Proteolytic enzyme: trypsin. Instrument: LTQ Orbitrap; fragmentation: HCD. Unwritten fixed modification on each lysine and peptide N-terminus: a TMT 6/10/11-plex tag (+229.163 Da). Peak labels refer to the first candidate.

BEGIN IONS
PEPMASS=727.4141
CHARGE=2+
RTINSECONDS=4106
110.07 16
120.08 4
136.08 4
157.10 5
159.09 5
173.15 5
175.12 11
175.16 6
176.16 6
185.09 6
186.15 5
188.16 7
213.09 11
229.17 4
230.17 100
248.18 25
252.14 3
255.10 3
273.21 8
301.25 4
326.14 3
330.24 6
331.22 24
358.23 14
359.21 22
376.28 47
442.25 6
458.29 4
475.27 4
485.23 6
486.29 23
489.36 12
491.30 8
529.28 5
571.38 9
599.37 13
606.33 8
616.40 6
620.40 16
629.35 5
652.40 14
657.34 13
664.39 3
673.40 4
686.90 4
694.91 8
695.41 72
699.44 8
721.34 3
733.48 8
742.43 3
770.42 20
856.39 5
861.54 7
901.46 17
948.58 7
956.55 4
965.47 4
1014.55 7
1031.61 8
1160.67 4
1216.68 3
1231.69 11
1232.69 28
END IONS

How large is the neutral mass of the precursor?
1452.814 Da [(m/z − 1.00728) × 2].

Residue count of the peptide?
8 residues.

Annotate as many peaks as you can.
376.28 (y(1)) | 489.36 (y(2)) | 620.40 (y(3)) | 733.48 (y(4)) | 861.54 (y(5)) | 948.58 (y(6)) | 359.21 (b(1)) | 721.34 (b(4)) | 965.47 (b(6)) | 1031.61 (y(7)-CH4SO) | 442.25 (b(2)-CH4SO) | 529.28 (b(3)-CH4SO) | 657.34 (b(4)-CH4SO) | 770.42 (b(5)-CH4SO) | 901.46 (b(6)-CH4SO) | 1014.55 (b(7)-CH4SO) | 331.22 (a(1)) | 695.41 (p-CH4SO 2+) | 230.17 (tag ion)

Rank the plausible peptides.
* EM[Oxidation]SQLMLK	almost certain, 99%

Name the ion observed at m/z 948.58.
It is y(6) at m/z 948.58: the last 6 residues (SQLMLK), charge 1+.

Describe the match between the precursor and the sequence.
m/z calculated: 727.4116. Resulting error: +3.5 ppm.

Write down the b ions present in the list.
b1, b4 and b6.

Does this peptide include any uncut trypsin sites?
No missed sites.